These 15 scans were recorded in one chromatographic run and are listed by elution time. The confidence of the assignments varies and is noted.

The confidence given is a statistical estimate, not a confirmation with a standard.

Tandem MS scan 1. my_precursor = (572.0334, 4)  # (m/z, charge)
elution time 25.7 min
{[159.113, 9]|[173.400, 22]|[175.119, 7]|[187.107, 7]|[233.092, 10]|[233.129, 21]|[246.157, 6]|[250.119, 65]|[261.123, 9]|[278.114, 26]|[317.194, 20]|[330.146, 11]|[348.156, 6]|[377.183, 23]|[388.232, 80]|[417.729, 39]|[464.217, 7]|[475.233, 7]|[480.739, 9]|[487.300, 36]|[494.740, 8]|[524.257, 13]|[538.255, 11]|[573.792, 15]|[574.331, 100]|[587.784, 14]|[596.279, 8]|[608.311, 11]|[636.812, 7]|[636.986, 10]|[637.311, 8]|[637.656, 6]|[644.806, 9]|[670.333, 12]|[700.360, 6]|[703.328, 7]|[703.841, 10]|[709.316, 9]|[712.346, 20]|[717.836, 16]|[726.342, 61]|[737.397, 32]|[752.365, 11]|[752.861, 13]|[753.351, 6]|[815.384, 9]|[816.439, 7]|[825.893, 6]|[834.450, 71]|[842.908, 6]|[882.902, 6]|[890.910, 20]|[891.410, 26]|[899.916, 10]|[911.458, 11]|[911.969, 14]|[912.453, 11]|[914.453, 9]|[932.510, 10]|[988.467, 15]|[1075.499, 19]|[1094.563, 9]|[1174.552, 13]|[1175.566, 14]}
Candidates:
* NYVSPQLHHDPYPYSVAAAR: 99%
Chemical formula: C104H149N29O30
Mass error: +0.9 ppm
Cleavages seen: 13 of 19
Residues the ladder does not order: N1-Y2, P5-D10
Ion assignments:
m/z 159.113: int(VS-CO)
m/z 175.119: y1
m/z 187.107: int(VS)
m/z 233.129: int(PY-CO)
m/z 246.157: y2
m/z 250.119: a2
m/z 261.123: int(PY)
m/z 278.114: b2
m/z 317.194: y3
m/z 330.146: int(PYS-H2O)
m/z 348.156: int(PYS)
m/z 377.183: b3
m/z 388.232: y4
m/z 417.729: y8 2+
m/z 464.217: b4
m/z 487.300: y5
m/z 574.331: y6
m/z 596.279: b10 2+
m/z 636.986: y17 3+
m/z 644.806: b11 2+
m/z 726.342: b12 2+
m/z 737.397: y7
m/z 816.439: y8-H2O
m/z 834.450: y8
m/z 890.910: b15-H2O 2+
m/z 891.410: b15-NH3 2+
m/z 899.916: b15 2+
m/z 911.458: y16 2+
m/z 1094.563: y10

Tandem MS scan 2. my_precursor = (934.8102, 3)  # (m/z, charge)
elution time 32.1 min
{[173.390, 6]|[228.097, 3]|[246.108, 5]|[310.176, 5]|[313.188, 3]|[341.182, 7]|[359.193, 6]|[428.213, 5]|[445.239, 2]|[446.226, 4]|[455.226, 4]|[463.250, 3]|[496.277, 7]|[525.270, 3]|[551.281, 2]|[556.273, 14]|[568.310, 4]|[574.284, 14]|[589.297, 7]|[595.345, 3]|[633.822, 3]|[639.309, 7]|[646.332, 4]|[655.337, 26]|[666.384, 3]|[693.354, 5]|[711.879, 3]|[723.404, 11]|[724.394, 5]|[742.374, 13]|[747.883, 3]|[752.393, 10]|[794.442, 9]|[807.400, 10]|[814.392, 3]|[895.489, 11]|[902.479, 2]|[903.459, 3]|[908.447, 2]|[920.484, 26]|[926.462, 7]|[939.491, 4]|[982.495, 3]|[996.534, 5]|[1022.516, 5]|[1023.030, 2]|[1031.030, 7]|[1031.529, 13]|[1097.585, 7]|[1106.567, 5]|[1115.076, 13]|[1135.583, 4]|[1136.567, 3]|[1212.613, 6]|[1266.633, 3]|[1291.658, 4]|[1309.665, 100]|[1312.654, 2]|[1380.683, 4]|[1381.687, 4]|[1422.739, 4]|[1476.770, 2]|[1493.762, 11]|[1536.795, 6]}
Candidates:
* [Carbamidomethyl]-TSLSQPAPSPTAANLPDTTTAGAVSVYK: 70%
Ion assignments:
m/z 228.097: b2-H2O
m/z 246.108: b2
m/z 310.176: y2
m/z 341.182: b3-H2O
m/z 359.193: b3
m/z 428.213: b4-H2O
m/z 446.226: b4
m/z 455.226: int(PTAAN)
m/z 496.277: y4
m/z 525.270: int(PSPTAA)
m/z 551.281: int(PAPSPT)
m/z 556.273: b5-H2O
m/z 568.310: int(PTAANL)
m/z 574.284: b5
m/z 595.345: y5
m/z 646.332: y13-H2O 2+
m/z 655.337: y13 2+
m/z 666.384: y6
m/z 711.879: y14 2+
m/z 723.404: y7
m/z 742.374: b7
m/z 794.442: y8
m/z 895.489: y9
m/z 908.447: b9-H2O
m/z 926.462: b9
m/z 982.495: y20 2+
m/z 996.534: y10
m/z 1022.516: y21-NH3 2+
m/z 1031.030: y21 2+
m/z 1031.529: y21 2+ 13C
m/z 1097.585: y11
m/z 1115.076: y23 2+
m/z 1212.613: y12
m/z 1266.633: b13
m/z 1291.658: y13-H2O
m/z 1309.665: y13
m/z 1380.683: b14
m/z 1381.687: b14 13C
m/z 1422.739: y14
m/z 1493.762: b15
m/z 1536.795: y15

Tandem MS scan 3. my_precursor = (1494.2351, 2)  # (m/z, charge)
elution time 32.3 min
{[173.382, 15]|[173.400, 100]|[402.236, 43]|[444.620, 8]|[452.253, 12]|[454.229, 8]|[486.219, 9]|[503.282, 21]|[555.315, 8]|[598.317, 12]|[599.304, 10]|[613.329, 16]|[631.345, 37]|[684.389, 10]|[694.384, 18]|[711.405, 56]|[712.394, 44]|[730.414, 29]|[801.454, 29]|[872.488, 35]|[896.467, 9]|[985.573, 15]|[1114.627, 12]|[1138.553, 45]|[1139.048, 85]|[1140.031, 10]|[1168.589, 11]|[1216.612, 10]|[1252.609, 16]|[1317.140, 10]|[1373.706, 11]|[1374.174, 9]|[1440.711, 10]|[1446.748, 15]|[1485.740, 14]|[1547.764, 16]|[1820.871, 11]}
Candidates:
* LLEQAGVPSSN[Deamidated]ANSATC[Carbamidomethyl]ATELAAVQTPTGK: 35%
* LLEQ[Deamidated]AGVPSSNANSATC[Carbamidomethyl]ATELAAVQTPTGK: 15%
* LLEQAGVPSSNAN[Deamidated]SATC[Carbamidomethyl]ATELAAVQTPTGK: 15%
Ion assignments (top candidate):
m/z 402.236: y4
m/z 503.282: y5
m/z 555.315: b5
m/z 613.329: y6-H2O
m/z 631.345: y6
m/z 694.384: b7-NH3
m/z 711.405: b7
m/z 712.394: y7-H2O
m/z 730.414: y7
m/z 801.454: y8
m/z 872.488: y9
m/z 985.573: y10
m/z 1114.627: y11
m/z 1139.048: y23 2+
m/z 1168.589: b12
m/z 1252.609: y26 2+
m/z 1440.711: b15
m/z 1446.748: y14
m/z 1485.740: precursor-NH3 2+
m/z 1547.764: y15

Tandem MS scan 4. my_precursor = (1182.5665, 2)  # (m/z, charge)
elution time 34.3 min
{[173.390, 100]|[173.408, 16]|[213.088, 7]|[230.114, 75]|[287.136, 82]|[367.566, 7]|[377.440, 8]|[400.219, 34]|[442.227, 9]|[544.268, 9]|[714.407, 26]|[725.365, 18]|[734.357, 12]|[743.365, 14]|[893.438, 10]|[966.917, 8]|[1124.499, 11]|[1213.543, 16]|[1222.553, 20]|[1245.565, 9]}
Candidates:
* ASQATGGAVGC[Carbamidomethyl]GTISQYQQVLGPN: 60%
Ion assignments:
m/z 213.088: y2-NH3
m/z 230.114: y2
m/z 287.136: b3
m/z 400.219: y4
m/z 725.365: b9-H2O
m/z 743.365: b9
m/z 1213.543: b14-H2O

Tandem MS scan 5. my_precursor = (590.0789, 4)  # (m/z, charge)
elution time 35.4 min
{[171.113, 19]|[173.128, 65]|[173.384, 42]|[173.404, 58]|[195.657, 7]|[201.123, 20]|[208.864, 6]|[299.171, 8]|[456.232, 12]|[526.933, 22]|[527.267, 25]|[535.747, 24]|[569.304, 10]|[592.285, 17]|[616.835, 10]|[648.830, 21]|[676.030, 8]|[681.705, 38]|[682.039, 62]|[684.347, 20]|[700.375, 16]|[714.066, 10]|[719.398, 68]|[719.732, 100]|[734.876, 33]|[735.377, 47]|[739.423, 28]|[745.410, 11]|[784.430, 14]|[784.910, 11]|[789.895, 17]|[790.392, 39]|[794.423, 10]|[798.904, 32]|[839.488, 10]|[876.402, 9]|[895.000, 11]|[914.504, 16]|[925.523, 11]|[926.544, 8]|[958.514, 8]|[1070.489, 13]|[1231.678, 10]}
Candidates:
* SILGASFLSHLPAHSVAVLSGHR via the M+1 peak: 90%
Chemical formula: C106H170N32O29
Cleavages seen: 7 of 22
Residues the ladder does not order: S1-I2, G4-S6, F7-L8, S9-H14, S15-V16, A17-L19, S20-R23
Ion assignments:
m/z 173.128: a2
m/z 201.123: b2
m/z 456.232: y4
m/z 681.705: y20 3+
m/z 682.039: y20 3+ 13C
m/z 719.398: y21 3+
m/z 719.732: y21 3+ 13C
m/z 739.423: y7
m/z 784.430: y15 2+
m/z 914.504: y17 2+
m/z 925.523: y9

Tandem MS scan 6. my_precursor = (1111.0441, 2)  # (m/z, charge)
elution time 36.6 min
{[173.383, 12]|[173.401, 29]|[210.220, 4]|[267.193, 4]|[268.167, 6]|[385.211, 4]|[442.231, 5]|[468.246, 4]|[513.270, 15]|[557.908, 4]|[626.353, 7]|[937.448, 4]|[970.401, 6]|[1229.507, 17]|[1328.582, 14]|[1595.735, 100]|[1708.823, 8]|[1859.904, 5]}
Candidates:
* LAQ[Deamidated]AQIPAVVGTTGFTDDEMR: 80%
* LAQAQ[Deamidated]IPAVVGTTGFTDDEMR: 5%
Ion assignments (top candidate):
m/z 268.167: int(PAV)
m/z 385.211: b4
m/z 442.231: int(Q[Deamidated]AQI)
m/z 513.270: b5
m/z 626.353: b6
m/z 970.401: y8
m/z 1229.507: y11
m/z 1328.582: y12
m/z 1595.735: y15
m/z 1708.823: y16

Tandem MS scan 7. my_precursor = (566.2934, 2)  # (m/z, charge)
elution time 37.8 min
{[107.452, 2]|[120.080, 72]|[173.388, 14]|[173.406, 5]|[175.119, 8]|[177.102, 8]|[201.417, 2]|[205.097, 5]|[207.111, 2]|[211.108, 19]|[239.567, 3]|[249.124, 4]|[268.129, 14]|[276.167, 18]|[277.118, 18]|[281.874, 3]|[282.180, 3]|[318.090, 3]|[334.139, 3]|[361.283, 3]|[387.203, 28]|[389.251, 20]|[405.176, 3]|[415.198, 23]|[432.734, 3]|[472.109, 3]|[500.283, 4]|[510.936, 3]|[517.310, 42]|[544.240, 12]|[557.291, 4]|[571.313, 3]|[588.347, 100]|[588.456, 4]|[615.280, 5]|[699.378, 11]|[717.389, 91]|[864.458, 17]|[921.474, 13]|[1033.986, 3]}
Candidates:
* LN[Ammonia-loss]GFEAQITR: 75%
Ion assignments:
m/z 120.080: F immonium
m/z 175.119: y1
m/z 177.102: int(GF-CO)
m/z 205.097: int(GF)
m/z 211.108: b2
m/z 249.124: int(FE-CO)
m/z 268.129: b3
m/z 276.167: y2
m/z 277.118: int(FE)
m/z 334.139: int(GFE)
m/z 387.203: a4
m/z 389.251: y3
m/z 405.176: int(GFEA)
m/z 415.198: b4
m/z 432.734: y7 2+
m/z 500.283: y4-NH3
m/z 517.310: y4
m/z 544.240: b5
m/z 557.291: precursor-H2O 2+
m/z 588.347: y5
m/z 615.280: b6
m/z 699.378: y6-H2O
m/z 717.389: y6
m/z 864.458: y7
m/z 921.474: y8

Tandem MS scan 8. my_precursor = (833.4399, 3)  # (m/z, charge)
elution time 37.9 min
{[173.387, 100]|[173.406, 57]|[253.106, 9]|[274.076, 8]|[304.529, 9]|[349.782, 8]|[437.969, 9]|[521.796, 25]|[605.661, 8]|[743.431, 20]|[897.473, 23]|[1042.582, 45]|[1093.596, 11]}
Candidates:
* EILGEQAGVPVFSEPTTPVEVATK: 60%
Ion assignments:
m/z 521.796: y10 2+
m/z 743.431: y7
m/z 897.473: b9
m/z 1042.582: y10
m/z 1093.596: b11

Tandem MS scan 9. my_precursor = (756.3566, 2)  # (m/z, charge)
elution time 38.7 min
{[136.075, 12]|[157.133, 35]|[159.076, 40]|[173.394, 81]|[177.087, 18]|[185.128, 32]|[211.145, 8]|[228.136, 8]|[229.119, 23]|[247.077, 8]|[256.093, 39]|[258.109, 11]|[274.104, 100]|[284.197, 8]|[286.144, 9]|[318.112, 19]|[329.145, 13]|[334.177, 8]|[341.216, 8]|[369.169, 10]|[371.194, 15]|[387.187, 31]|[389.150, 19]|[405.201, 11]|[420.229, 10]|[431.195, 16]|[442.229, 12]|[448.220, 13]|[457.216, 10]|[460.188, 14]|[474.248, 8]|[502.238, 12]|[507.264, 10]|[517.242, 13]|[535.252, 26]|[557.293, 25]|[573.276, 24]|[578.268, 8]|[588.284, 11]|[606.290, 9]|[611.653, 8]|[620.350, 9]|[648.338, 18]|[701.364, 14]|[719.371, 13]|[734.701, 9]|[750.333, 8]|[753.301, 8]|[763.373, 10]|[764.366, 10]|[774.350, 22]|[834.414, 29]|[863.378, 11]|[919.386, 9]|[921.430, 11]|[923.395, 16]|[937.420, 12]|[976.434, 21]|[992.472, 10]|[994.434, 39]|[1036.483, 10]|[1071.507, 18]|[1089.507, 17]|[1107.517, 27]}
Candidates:
* AIMDAASGGYGLIDGT: 99%
Chemical formula: C64H102N16O24S
Mass error: +0.9 ppm
Cleavages seen: 9 of 15
Residues the ladder does not order: A1-I2, M3-D4, S7-G9, I13-D14, G15-T16
Ion assignments:
m/z 136.075: Y immonium
m/z 157.133: a2
m/z 159.076: y2-H2O
m/z 177.087: y2
m/z 185.128: b2
m/z 229.119: int(ID)
m/z 247.077: int(MD)
m/z 258.109: int(DAA)
m/z 274.104: y3-H2O
m/z 284.197: int(GLI)
m/z 286.144: int(IDG)
m/z 318.112: int(MDA)
m/z 334.177: int(YGL)
m/z 387.187: y4-H2O
m/z 389.150: int(MDAA)
m/z 405.201: y4
m/z 431.195: b4
m/z 502.238: b5
m/z 557.293: y6-H2O
m/z 573.276: b6
m/z 774.350: b9
m/z 834.414: y9-H2O
m/z 919.386: b10-H2O
m/z 921.430: y10-H2O
m/z 937.420: b10
m/z 976.434: b11-H2O
m/z 992.472: y11-H2O
m/z 994.434: b11
m/z 1089.507: b12-H2O
m/z 1107.517: b12

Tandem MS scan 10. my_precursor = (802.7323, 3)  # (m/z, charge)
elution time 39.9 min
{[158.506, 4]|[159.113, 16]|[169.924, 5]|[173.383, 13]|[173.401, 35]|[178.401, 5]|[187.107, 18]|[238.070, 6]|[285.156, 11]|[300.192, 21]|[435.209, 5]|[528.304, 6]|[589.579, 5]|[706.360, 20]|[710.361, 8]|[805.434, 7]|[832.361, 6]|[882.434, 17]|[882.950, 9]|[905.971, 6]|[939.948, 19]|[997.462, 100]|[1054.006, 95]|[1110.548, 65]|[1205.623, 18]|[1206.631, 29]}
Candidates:
* SVILDDSQETRDQ[Deamidated]LVSALMER: 65%
* SVILDDSQ[Deamidated]ETRDQLVSALMER: 20%
Ion assignments (top candidate):
m/z 159.113: a2
m/z 187.107: b2
m/z 300.192: b3
m/z 435.209: y3
m/z 528.304: b5
m/z 706.360: y6
m/z 710.361: y12 2+
m/z 805.434: y7
m/z 882.434: y15 2+
m/z 939.948: y16 2+
m/z 997.462: y17 2+
m/z 1054.006: y18 2+
m/z 1110.548: y19 2+

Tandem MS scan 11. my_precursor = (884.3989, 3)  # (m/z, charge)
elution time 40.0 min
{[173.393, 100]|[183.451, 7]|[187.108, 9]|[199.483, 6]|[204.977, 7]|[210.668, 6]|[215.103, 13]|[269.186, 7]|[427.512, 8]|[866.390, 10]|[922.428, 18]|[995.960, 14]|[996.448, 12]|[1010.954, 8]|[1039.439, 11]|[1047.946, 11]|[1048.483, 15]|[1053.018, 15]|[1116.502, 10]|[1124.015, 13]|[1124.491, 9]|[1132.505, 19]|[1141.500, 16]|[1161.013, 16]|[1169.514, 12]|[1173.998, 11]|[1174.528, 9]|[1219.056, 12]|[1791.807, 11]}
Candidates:
* VDVGWSEAPEAHHWELFLQDNDG: 90%
Chemical formula: C119H163N31O39
Mass error: +0.9 ppm
Cleavages seen: 6 of 22
Residues the ladder does not order: V1-D2, G4-W5, S6-A11, H12-L16, L18-G23
Ion assignments:
m/z 187.108: a2
m/z 215.103: b2
m/z 922.428: b16 2+
m/z 995.960: b17 2+
m/z 1039.439: y18-NH3 2+
m/z 1047.946: y18 2+
m/z 1132.505: y19-NH3 2+
m/z 1141.500: b11
m/z 1161.013: y20-NH3 2+
m/z 1169.514: y20 2+
m/z 1219.056: y21 2+

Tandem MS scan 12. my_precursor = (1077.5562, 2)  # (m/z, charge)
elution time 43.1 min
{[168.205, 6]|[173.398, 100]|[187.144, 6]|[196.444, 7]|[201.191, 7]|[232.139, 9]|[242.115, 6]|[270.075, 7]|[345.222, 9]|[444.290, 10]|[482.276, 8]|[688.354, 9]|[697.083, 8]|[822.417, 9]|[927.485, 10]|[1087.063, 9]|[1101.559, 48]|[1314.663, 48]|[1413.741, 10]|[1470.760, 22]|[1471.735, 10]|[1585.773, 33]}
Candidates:
* TLSGPIDGVNVGQEVEDVLGR: 90%
Chemical formula: C91H152N26O34
Mass error: +0.7 ppm
Cleavages seen: 9 of 20
Residues the ladder does not order: T1-I6, N10-V11, G12-V15, E16-D17, G20-R21
Ion assignments:
m/z 187.144: a2
m/z 232.139: y2
m/z 345.222: y3
m/z 444.290: y4
m/z 688.354: y6
m/z 822.417: b9-H2O
m/z 1101.559: y10
m/z 1314.663: y12
m/z 1413.741: y13
m/z 1470.760: y14
m/z 1585.773: y15

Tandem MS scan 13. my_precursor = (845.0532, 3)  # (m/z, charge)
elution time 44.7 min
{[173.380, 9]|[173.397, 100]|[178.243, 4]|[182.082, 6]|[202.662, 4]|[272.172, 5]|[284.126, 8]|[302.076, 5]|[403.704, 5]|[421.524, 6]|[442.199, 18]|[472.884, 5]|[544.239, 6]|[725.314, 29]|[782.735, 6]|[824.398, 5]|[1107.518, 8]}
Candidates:
* AIMDAASGGYGLIDGTDTVPADPYY: 60%
Ion assignments:
m/z 182.082: y1
m/z 284.126: int(PAD)
m/z 442.199: y3
m/z 544.239: int(PADPY)
m/z 725.314: y6
m/z 1107.518: b12

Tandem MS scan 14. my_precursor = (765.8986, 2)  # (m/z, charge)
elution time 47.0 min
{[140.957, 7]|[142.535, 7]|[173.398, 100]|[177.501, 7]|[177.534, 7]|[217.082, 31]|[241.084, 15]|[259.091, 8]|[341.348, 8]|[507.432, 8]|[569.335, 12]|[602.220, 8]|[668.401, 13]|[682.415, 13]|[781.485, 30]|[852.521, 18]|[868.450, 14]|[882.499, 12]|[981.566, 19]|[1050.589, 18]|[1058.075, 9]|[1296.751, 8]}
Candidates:
* VLGALDLVAESVEES: 90%
Chemical formula: C66H111N15O26
Mass error: +0.1 ppm
Cleavages seen: 5 of 14
Residues the ladder does not order: V1-D6, S11-S15
Ion assignments:
m/z 217.082: y2-H2O
m/z 569.335: b6
m/z 682.415: b7
m/z 781.485: b8
m/z 852.521: b9
m/z 981.566: b10
m/z 1050.589: b11-H2O

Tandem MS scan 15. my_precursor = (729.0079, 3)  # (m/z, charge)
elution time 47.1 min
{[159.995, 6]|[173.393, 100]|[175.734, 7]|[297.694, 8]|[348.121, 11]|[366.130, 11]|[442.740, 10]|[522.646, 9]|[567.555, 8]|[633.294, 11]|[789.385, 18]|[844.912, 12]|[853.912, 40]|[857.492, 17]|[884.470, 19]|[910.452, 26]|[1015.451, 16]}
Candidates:
* DSYLEALQHLQ[Deamidated]ADFENYK: 60%
* DSYLEALQHLQADFEN[Deamidated]YK: 20%
Ion assignments (top candidate):
m/z 348.121: b3-H2O
m/z 366.130: b3
m/z 633.294: y10 2+
m/z 789.385: y13 2+
m/z 844.912: y14-H2O 2+
m/z 853.912: y14 2+
m/z 910.452: y15 2+
m/z 1015.451: y8

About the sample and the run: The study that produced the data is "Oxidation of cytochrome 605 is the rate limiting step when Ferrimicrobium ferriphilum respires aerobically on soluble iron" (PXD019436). The sample material stems from Ferrimicrobium acidiphilum DSM 19497. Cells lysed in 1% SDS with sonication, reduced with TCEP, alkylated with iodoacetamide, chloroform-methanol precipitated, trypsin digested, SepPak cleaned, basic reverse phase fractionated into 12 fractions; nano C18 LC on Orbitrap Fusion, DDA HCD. Recorded for this sample: run type: fraction series; strain: DSM 19497; material: cells; fraction: basic reverse phase fraction 09. Digested with trypsin. Instrument used: Orbitrap Fusion. Fragmentation used: HCD.